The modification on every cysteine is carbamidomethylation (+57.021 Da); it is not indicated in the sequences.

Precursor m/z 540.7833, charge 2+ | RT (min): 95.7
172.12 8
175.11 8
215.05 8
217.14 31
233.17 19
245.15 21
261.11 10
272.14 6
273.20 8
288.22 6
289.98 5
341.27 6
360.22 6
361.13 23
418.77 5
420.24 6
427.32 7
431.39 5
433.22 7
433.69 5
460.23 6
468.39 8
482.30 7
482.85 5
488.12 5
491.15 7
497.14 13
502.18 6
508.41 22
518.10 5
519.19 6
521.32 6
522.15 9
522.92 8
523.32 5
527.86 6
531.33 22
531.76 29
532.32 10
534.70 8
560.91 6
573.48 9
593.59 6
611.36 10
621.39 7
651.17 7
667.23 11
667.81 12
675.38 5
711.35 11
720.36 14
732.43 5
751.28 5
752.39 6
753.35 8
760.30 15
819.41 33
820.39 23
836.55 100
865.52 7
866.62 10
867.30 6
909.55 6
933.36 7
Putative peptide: MISQLFWR, near certain
Mods: none
Formula: C51H77N13O11S
Calculated monoisotopic mass: 1079.5586 Da
Mass error: -6.1 ppm
Matched intensity: 43%
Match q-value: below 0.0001
Source protein: Uncharacterized protein (AB1Y20_003867, A0AB34J6E4)
Location: 75-82
Protein's organism: Prymnesium parvum
Neutral mass: 1079.552 Da
Order not shown by the fragments: M1-I2, S3-Q4
Assigned peaks:
172.12 8 ?
175.11 8 y1
215.05 8 ?
217.14 31 a2
233.17 19 ?
245.15 21 b2
261.11 10 ?
272.14 6 ?
273.20 8 ?
288.22 6 ?
289.98 5 ?
341.27 6 ?
360.22 6 ?
361.13 23 y2
418.77 5 ?
420.24 6 ?
427.32 7 ?
431.39 5 ?
433.22 7 ?
433.69 5 ?
460.23 6 b4
468.39 8 ?
482.30 7 ?
482.85 5 ?
488.12 5 ?
491.15 7 ?
497.14 13 ?
502.18 6 ?
508.41 22 y3
518.10 5 ?
519.19 6 ?
521.32 6 ?
522.15 9 ?
522.92 8 ?
523.32 5 ?
527.86 6 ?
531.33 22 ?
531.76 29 precursor-H2O²⁺
532.32 10 ?
534.70 8 ?
560.91 6 ?
573.48 9 b5
593.59 6 ?
611.36 10 ?
621.39 7 y4
651.17 7 ?
667.23 11 ?
667.81 12 ?
675.38 5 ?
711.35 11 ?
720.36 14 b6
732.43 5 y5-NH3
751.28 5 ?
752.39 6 ?
753.35 8 ?
760.30 15 ?
819.41 33 y6-NH3
820.39 23 ?
836.55 100 y6
865.52 7 ?
866.62 10 ?
867.30 6 ?
909.55 6 ?
933.36 7 ?

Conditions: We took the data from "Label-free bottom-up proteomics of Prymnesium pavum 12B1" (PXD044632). Sample from Prymnesium parvum. Recorded for this sample: strain: 12B1; material: lyophilized cell pellet; extract: tryptic peptides (urea/SDS lysate). The proteins had been digested by trypsin. Tandem mass spectra were obtained on Orbitrap Fusion by means of CID fragmentation. MS2 resolution: low (0.5 m/z tolerance).